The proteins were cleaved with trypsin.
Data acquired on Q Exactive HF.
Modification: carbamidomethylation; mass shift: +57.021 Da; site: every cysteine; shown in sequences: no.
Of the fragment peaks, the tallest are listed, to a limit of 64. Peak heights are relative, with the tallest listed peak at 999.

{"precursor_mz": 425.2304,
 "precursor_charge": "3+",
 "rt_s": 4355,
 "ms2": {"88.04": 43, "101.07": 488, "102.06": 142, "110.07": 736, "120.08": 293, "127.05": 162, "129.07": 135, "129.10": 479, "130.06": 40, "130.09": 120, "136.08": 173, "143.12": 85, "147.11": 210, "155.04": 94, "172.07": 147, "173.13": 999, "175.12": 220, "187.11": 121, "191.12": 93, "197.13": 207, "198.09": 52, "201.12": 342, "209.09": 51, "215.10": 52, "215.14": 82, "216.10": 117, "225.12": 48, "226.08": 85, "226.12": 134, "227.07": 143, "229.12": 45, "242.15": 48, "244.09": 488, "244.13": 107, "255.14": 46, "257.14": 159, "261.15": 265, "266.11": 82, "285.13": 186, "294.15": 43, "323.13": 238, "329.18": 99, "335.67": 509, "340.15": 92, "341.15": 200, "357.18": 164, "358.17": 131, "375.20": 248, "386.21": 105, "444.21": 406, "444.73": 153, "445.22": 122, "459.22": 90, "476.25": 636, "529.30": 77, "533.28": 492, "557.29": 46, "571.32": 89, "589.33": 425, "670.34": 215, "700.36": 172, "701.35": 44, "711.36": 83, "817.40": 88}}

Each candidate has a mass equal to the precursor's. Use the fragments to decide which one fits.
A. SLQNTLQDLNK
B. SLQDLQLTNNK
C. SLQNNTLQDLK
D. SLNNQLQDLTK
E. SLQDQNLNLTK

B fits best.

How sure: very high
What each peak is: 88.04 [imm(D)]; 101.07 [imm(Q)]; 129.10 [y1-H2O+]; 130.09 [y1-NH3+]; 147.11 [y1+]; 173.13 [a2+]; 201.12 [b2+]; 244.13 [y2-NH3+]; 261.15 [y2+]; 329.18 [b3+]; 357.18 [internal-LQD]; 358.17 [y3-NH3+]; 375.20 [y3+]; 444.21 [b4+]; 459.22 [y4-NH3+]; 476.25 [y4+]; 529.30 [a5+]; 557.29 [b5+]; 571.32 [y5-H2O+]; 589.33 [y5+]; 700.36 [y6-NH3+]